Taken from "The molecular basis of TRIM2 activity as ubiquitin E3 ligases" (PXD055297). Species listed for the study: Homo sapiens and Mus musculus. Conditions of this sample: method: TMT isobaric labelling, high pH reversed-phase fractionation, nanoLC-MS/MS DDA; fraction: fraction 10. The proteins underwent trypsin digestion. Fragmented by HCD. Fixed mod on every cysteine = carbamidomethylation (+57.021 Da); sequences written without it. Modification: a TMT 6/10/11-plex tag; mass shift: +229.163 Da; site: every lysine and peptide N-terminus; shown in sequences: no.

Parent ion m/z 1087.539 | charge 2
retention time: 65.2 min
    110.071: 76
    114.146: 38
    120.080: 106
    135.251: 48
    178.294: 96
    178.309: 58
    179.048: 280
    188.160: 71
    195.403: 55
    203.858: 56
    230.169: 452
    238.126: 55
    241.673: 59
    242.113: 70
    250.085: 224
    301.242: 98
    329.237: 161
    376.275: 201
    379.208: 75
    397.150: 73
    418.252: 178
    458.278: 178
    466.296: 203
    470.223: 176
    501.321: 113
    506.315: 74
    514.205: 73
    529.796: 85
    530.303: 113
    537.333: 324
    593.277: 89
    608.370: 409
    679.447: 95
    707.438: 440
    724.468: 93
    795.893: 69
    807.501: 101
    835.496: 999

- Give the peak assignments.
  110.071 imm(H) | 120.080 imm(F) | 179.048 y1 | 230.169 whole tag | 242.113 internal PGS | 250.085 y2 | 301.242 a1 | 329.237 b1 | 379.208 internal HAAV | 397.150 y3 | 466.296 b2 | 470.223 internal PGSLD | 529.796 b9-H2O^2 | 537.333 b3 | 608.370 b4 | 679.447 a5 | 707.438 b5 | 795.893 b14-NH3^2 | 807.501 a6 | 835.496 b6

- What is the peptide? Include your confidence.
  VHAAVQPGSLDSESGIFAC
Match confidence: confident

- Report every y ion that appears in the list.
  y1, y2 and y3.

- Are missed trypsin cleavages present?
  Missed cleavages: none.

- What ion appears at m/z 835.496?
  The ion b6 accounts for m/z 835.496: the first 6 residues (VHAAVQ), charge 1+.

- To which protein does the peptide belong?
  Pleiotropic regulator 1 (PLRG1, O43660, Homo sapiens), residues 450 to 468 (not unique: other genes encoding it, 1).